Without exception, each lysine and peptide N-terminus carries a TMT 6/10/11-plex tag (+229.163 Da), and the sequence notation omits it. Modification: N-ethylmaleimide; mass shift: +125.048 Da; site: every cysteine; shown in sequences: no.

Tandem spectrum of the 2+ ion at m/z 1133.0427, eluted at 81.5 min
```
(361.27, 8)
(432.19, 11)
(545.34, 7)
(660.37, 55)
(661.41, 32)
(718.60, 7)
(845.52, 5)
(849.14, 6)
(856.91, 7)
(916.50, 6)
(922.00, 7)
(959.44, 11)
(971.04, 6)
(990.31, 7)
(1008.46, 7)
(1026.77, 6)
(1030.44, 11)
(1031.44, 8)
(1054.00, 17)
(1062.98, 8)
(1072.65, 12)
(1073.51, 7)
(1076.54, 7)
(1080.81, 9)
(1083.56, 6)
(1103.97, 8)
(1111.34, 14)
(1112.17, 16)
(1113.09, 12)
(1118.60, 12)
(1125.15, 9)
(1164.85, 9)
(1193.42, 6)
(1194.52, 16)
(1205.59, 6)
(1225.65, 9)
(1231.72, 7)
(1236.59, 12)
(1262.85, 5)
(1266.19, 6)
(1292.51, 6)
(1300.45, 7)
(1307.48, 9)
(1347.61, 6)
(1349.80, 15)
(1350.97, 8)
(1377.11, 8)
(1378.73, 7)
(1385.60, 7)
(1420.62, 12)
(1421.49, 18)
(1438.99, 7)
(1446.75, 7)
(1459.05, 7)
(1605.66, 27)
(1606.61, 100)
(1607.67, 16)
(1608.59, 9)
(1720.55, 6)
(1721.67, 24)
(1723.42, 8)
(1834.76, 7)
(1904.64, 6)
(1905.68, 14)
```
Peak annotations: b1 361.27, b2 432.19, b3 545.34, b4 660.37, b6 845.52, y6 916.50, b7 959.44, y7 1030.44, y7 13C 1031.44, b8 1072.65, b8 13C 1073.51, y8 1193.42, b10 1349.80, b10 13C 1350.97, y10 1420.62, y12 1605.66
Top hit: MALDGQNIYNACCTLR
Match confidence: 99%
Lower-ranked matches: none found
Modifications: only the fixed ones | Chemical formula: C93[13C]4H154N25[15N]O30S3 | Precursor mass error: +5.2 ppm | Species: Mus musculus | Neutral mass: 2264.071 Da | Residues whose order the peaks leave open: G5-Q6, A11-R16

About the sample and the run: Biological source: Mus musculus. Protease used: trypsin. Data were collected with CID fragmentation on LTQ Orbitrap Velos. Fragments were measured at unit resolution, so match them within 0.5 m/z.